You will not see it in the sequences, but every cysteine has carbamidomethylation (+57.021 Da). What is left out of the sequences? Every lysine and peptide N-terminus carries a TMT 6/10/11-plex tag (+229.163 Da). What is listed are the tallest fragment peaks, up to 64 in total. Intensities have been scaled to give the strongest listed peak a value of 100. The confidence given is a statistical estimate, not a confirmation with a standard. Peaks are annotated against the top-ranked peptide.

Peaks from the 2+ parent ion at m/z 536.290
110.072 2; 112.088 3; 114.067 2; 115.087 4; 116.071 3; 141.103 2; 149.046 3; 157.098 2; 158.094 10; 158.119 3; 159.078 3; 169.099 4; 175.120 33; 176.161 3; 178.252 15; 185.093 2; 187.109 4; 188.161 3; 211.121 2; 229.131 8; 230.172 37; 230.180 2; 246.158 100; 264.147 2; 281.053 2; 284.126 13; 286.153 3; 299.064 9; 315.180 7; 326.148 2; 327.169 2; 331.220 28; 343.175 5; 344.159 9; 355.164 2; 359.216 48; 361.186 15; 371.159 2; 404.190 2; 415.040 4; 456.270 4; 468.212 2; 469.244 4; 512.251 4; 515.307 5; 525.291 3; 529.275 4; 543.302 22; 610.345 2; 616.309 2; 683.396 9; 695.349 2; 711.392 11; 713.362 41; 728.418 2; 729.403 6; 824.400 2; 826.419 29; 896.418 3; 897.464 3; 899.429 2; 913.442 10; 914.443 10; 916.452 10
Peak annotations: 175.12 (y1), 246.16 (y2), 616.31 (y6), 713.36 (y7), 359.22 (b1), 456.27 (b2), 826.42 (b6), 897.46 (b7), 158.09 (y1-NH3), 229.13 (y2-NH3), 695.35 (y7-H2O), 331.22 (a1), 141.10 (int(PA-CO)), 157.10 (int(SP-CO)), 169.10 (int(PA)), 185.09 (int(SP)), 284.13 (int(PAD)), 371.16 (int(PADS)), 468.21 (int(PADSP)), 112.09 (immonium R-NH3), 230.17 (cleaved tag)
Best candidate: EPADSPAR
P(correct): 75%
Neutral mass: 1070.565 Da

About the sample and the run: Source species: Desulfitobacterium hafniense DCB-2. The sample: strain: DCB-2; material: cells; extract: OFF-Gel peptide fraction; fraction: 01. Protease: trypsin. Acquisition details: instrument Orbitrap Fusion Lumos, fragmentation HCD.